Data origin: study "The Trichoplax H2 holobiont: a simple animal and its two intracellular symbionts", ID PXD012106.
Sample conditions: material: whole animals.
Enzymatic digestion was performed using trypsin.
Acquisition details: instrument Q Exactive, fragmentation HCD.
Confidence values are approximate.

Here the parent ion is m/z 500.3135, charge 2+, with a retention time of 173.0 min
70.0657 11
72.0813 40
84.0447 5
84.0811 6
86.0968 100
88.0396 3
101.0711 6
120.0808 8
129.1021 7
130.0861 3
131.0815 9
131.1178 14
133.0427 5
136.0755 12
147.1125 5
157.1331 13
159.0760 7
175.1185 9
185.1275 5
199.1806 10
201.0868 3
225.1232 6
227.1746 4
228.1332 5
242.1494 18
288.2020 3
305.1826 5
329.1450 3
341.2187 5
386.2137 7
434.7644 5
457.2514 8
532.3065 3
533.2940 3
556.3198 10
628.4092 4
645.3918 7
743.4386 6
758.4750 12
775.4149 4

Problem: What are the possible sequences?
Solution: {"LQIINLASK": 0.99}

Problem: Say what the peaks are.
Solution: Q-17 immonium 84.0447, K-17 immonium 84.0811, L/I immonium 86.0968, Q immonium 101.0711, y1-18 129.1021, y1-17 130.0861, internal AS-28 131.0815, y1 147.1125, internal LA-28 157.1331, internal AS 159.0760, internal LA 185.1275, internal II-28 199.1806, b2-17 225.1232, internal II 227.1746, internal IN 228.1332, b2 242.1494, y3 305.1826, internal IIN 341.2187, y8-18(2+) 434.7644, y5 532.3065, y6 645.3918, y7 758.4750

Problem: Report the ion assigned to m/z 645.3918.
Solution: The signal at m/z 645.3918 is annotated y6: the last 6 residues (INLASK), charge 1+.

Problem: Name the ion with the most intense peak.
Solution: m/z 86.0968, ion L/I immonium, the immonium ion of leucine or isoleucine.